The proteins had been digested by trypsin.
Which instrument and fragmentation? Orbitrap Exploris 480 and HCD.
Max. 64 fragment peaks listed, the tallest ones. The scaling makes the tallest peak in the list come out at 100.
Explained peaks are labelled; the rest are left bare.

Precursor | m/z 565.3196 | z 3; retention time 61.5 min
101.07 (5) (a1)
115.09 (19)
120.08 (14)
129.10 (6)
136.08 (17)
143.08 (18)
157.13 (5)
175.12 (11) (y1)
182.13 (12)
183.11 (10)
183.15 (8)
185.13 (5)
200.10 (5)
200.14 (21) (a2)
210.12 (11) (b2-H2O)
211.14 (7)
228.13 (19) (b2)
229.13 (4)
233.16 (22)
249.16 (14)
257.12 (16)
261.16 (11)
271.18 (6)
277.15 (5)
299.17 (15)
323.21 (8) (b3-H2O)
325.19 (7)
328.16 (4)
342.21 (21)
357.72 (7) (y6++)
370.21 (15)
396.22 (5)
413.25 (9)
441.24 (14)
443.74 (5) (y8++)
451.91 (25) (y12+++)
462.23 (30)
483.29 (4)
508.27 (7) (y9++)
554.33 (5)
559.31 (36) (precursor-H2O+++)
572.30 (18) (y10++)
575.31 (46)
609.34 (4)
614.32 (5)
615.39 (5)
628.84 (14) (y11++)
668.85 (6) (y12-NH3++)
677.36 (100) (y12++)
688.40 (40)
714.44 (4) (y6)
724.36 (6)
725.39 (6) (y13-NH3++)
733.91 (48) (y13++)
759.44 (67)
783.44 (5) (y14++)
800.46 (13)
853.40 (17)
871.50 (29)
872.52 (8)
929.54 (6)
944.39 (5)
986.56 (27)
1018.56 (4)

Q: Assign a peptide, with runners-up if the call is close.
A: QVLPLQEGDNVIGRR, probability 90%
Further peaks fit a co-eluting peptide: AAGGLAIIGTER, charge 2, m/z 564.82; its peaks: 143.08: b2; 200.10: b3; 257.12: b4; 370.21: b5; 441.24: b6; 462.23: y4; 554.33: b7; 575.31: y5; 688.40: y6; 759.44: y7; 872.52: y8; 929.54: y9; 986.56: y10